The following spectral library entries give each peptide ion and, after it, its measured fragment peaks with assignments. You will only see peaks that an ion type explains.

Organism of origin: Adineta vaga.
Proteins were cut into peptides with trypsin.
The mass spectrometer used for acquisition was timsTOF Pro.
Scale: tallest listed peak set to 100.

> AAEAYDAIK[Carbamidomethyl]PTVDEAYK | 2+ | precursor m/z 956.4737
244.130|9 [a_3]
272.125|17 [b_3]
310.178|7 [y_2]
478.232|6 [a_5]
506.216|12 [b_5]
625.286|12 [y_5]
646.349|7 [y_11(2+)]
692.291|64 [b_7]
777.385|6 [a_8]
785.399|19 [y_13(2+)]
805.371|63 [b_8]
820.906|13 [y_14(2+)]
885.438|9 [y_15(2+)]
904.447|9 [y_8-H2O]
922.450|100 [y_8]
947.461|6 [parent-H2O(2+)]
972.498|9 [b_9-H2O]
990.500|6 [b_9]
991.497|7 [b_9 13C]
1107.569|27 [y_9]
Conf.: 90%

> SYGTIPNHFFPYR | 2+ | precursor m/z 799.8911
223.109|16 [a_2]
251.102|13 [b_2]
308.125|11 [b_3]
381.178|8 [a_4]
391.162|36 [b_4-H2O]
409.173|33 [b_4]
435.234|22 [y_3]
494.262|17 [a_5]
504.245|39 [b_5-H2O]
522.257|23 [b_5]
539.269|25 [y_8(2+)]
539.770|31 [y_8(2+) 13C]
582.305|18 [y_4]
595.812|18 [y_9(2+)]
643.297|7 [int(PNHFF)]
646.337|3 [y_10(2+)]
674.841|29 [y_11(2+)]
729.372|35 [y_5]
790.893|10 [parent-H2O(2+)]
791.385|18 [parent-NH3(2+)]
866.429|19 [y_6]
870.421|3 [b_8]
1017.477|4 [b_9]
1060.503|11 [y_8-NH3]
1077.526|100 [y_8]
1164.552|4 [b_10]
1165.562|5 [b_10 13C]
1190.610|6 [y_9]
Conf.: 99%